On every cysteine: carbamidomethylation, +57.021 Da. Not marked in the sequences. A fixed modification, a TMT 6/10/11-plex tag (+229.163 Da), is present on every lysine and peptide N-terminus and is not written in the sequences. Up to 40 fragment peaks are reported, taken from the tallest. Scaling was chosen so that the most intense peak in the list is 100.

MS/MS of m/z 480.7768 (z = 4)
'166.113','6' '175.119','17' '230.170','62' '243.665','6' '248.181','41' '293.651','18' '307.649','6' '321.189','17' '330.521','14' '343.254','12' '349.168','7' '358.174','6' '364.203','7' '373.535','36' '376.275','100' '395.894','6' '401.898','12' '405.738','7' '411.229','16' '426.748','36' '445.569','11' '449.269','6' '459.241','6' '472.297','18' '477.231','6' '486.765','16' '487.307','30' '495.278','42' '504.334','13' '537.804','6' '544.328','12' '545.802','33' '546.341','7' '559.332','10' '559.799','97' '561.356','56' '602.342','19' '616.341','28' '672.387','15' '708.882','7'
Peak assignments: 376.28 -> y1 | 559.80 -> b7^2 | 230.17 -> whole tag | 561.36 -> y3 | 495.28 -> b6^2 | 373.54 -> b7^3 | 426.75 -> b5^2 | 487.31 -> y2-NH3 | 616.34 -> b8^2 | 472.30 -> b2 | 486.77 -> b6-NH3^2 | 411.23 -> b8^3 | 672.39 -> y4-NH3 | 330.52 -> b6^3 | 504.33 -> y2 | 343.25 -> b1 | 544.33 -> y3-NH3 | 559.33 -> b3 | 708.88 -> b10^2
Assignment: IESHRHELQGQK
Estimated confidence: 0.99
Chemical formula: C77[13C]8H140N24[15N]2O24 | Theoretical neutral mass: 1919.0743 Da | Precursor error: +2.0 ppm | Matched intensity: 71% | Bond coverage: 10 of 11 | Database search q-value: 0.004 | Organism: Homo sapiens | Precursor neutral mass: 1919.078 Da | Residues whose order the peaks leave open: H4-R5

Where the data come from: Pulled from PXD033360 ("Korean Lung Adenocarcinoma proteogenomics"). Material from Homo sapiens was analysed. Sample details: material: lung tissue; clinical group: never-smoker lung adenocarcinoma without EGFR or ALK alteration; extract: tryptic peptides, high-pH reversed-phase fraction, global proteome; fraction: 13. Enzyme: trypsin. The instrument in this experiment was Q Exactive; ions were fragmented by HCD.